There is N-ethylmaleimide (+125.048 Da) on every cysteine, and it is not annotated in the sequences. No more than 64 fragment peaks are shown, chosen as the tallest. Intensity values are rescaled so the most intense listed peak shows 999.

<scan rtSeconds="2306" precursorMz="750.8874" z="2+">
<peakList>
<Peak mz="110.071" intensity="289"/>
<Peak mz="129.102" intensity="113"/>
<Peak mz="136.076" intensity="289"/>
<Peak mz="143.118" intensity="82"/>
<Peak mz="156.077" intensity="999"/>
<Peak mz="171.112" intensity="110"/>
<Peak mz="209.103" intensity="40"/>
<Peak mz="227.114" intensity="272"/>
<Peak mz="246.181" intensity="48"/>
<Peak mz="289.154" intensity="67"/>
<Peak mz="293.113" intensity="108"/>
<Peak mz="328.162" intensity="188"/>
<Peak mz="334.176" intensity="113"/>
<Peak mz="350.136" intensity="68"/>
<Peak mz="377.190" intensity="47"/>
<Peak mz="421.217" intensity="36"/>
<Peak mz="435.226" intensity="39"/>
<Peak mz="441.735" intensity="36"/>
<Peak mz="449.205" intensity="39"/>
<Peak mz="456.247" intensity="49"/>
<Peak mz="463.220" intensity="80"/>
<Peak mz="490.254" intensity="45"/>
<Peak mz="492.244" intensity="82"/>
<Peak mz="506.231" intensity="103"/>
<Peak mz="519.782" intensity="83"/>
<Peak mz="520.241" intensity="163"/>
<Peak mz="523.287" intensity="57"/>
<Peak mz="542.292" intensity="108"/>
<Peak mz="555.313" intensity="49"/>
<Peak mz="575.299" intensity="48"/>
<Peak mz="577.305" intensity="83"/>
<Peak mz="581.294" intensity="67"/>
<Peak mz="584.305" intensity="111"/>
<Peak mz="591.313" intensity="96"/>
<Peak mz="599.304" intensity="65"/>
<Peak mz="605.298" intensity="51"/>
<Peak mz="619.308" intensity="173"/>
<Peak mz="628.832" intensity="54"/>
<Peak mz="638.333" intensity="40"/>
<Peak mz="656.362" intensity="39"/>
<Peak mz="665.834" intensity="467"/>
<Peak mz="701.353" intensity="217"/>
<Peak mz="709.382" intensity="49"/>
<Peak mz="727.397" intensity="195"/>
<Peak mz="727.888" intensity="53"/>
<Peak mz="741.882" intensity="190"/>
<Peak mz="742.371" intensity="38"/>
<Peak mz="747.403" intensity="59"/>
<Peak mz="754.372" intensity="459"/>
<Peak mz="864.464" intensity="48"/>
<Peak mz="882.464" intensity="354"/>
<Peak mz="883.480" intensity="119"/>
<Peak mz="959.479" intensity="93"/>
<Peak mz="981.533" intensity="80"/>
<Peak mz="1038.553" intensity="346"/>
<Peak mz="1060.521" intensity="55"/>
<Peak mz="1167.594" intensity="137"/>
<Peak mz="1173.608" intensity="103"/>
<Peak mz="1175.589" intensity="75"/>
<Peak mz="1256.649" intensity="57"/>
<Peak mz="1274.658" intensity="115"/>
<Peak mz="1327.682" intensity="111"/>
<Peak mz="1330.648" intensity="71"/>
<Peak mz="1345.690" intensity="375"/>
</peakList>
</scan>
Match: VAYEGVKPDTITAH
Probability: 99%
Chemical formula: C67H105N17O22
Bond coverage: 12 of 13
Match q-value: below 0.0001
Measured neutral mass: 1499.760 Da
Specificity: one end was not made by the enzyme
Assigned peaks: 156.08 y1 | 665.83 y12²⁺ | 754.37 y7 | 1345.69 b13 | 882.46 y8 | 1038.55 y10 | 110.07 imm. H | 136.08 imm. Y | 227.11 y2 | 701.35 y13²⁺ | 741.88 parent-H2O²⁺ | 328.16 y3 | 619.31 b6 | 520.24 b5 | 1167.59 y11 | 1274.66 b12 | 334.18 b3 | 1327.68 b13-H2O | 584.31 y11²⁺ | 171.11 b2 | 542.29 y5 | 293.11 internal-YE | 1173.61 b11 | 591.31 a6 | 959.48 b9 | 519.78 y10²⁺ | 143.12 a2 | 492.24 a5 | 463.22 b4 | 981.53 y9 | 1330.65 y12 | 350.14 internal-YEG | 599.30 internal-PDTITA | 747.40 b7 | 1256.65 b12-H2O | 1060.52 b10 | 628.83 b12-H2O²⁺ | 575.30 y11-H2O²⁺ | 864.46 y8-H2O | 209.10 y2-H2O | 449.21 internal-YEGV | 435.23 a4 | 742.37 parent-NH3²⁺ | 441.74 y8²⁺

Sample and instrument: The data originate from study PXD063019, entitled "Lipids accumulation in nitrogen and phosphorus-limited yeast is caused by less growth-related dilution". Species listed for the study: Yarrowia lipolytica and Rhodotorula toruloides. Experimental condition: strain: IFO0880; material: cells; method: label-free data-dependent acquisition, Orbitrap Fusion Lumos. Protease for the digest: trypsin. Fragmentation = HCD.